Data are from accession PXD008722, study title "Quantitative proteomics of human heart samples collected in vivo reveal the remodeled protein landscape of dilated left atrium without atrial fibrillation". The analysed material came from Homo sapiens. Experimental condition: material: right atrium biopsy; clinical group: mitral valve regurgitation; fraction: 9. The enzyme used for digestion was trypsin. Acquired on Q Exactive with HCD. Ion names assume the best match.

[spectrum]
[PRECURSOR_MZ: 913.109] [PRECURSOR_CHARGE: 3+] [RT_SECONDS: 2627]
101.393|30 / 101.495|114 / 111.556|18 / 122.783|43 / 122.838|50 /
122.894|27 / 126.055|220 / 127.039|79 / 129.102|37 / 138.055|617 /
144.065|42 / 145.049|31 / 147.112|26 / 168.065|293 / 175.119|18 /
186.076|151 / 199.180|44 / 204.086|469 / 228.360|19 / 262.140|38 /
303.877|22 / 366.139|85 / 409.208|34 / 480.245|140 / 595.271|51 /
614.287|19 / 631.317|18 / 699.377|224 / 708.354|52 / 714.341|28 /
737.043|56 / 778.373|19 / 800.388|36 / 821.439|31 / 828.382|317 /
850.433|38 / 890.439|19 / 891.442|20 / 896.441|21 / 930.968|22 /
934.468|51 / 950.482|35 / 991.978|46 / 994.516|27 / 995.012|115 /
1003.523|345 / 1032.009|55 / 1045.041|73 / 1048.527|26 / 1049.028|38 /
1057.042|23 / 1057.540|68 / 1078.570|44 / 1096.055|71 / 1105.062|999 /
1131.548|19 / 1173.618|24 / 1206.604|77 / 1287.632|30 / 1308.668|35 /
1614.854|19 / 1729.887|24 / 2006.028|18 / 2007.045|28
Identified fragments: {"y1": 147.11, "y2": 262.14, "y3": 409.21, "y4": 480.25, "y5": 595.27, "y6": 708.35, "y7": 821.44, "y8": 950.48, "y9": 1078.57, "y11": 1308.67, "y15++": 890.44, "y1-H2O": 129.10, "a2": 199.18, "HexNAc fragment": 138.06, "HexNAc fragment": 144.07, "HexNAc-2H2O": 168.07, "HexNAc-H2O": 186.08, "HexNAc": 204.09, "HexHexNAc": 366.14, "Y1+++": 737.04, "Y0++": 1003.52, "Y1++": 1105.06, "Y2++": 1206.60, "Y3++": 1287.63, "Y0": 2006.03, "Y0 isotope": 2007.05}
Possible identities:
1) LIDNN(HexNAc2Hex2)KTEKEILDAFDK picked at isotope +1 [0.90]
Monoisotopic mass: 2735.3012 Da; Explained intensity: 64%; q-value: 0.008; From protein: Prosaposin (PSAP, P07602); Protein's organism: Homo sapiens; Neutral mass: 2736.305 Da (M+1 peak); Order taken from the database: D3-K6, T7-E8